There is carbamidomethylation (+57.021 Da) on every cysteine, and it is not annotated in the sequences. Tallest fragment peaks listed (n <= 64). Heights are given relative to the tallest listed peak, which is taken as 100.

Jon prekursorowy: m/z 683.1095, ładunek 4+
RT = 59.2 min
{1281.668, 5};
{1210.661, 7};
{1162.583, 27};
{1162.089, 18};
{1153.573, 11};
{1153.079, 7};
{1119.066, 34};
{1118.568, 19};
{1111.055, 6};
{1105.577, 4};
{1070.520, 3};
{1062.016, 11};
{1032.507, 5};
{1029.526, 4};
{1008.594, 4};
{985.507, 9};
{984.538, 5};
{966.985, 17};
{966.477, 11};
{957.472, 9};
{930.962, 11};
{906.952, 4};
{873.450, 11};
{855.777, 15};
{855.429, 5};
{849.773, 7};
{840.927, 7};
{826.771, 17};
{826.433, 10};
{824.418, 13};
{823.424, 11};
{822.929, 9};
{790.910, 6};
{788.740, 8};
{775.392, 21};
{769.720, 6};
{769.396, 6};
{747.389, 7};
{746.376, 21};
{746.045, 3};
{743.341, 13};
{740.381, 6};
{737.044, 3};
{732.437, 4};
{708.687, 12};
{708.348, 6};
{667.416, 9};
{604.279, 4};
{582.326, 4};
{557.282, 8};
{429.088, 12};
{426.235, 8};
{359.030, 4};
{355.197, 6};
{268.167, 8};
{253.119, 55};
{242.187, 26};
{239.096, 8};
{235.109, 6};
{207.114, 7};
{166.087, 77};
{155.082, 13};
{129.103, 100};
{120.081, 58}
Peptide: IKPGISAMADTPEHASDYLRPLLSF
Estimated confidence: 99%
Modified residues: none | Molecular formula: C123H193N31O37S | Calculated monoisotopic mass: 2728.3894 Da | Precursor mass error: +7.1 ppm | Bond coverage: 14 of 24 | Protein match: Ectonucleoside triphosphate diphosphohydrolase 7 (ENTPD7, Q9NQZ7) | Location: 130-154 | Residues the ladder does not order: I1-K2, P3-I5, S6-A7, P12-H14, S16-D17, Y18-L19, R20-L22
Fragment annotation:
120.081 imm(F)
166.087 y1
235.109 y2-18
242.187 b2
253.119 y2
268.167 int PGI
355.197 int PGIS
426.235 int PGISA
667.416 b7
732.437 y6
788.740 b22(3+)
822.929 y14(2+)
823.424 y14(2+) iso1
826.433 b23(3+)
826.771 b23(3+) iso1
855.429 b24(3+)
873.450 y15(2+)
930.962 y16(2+)
957.472 y17-18(2+)
966.477 y17(2+)
966.985 y17(2+) iso1
1008.594 y8
1111.055 y20(2+)
1210.661 y10
1281.668 y11

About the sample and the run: The material is from Homo sapiens. The experiment used HCD for fragmentation.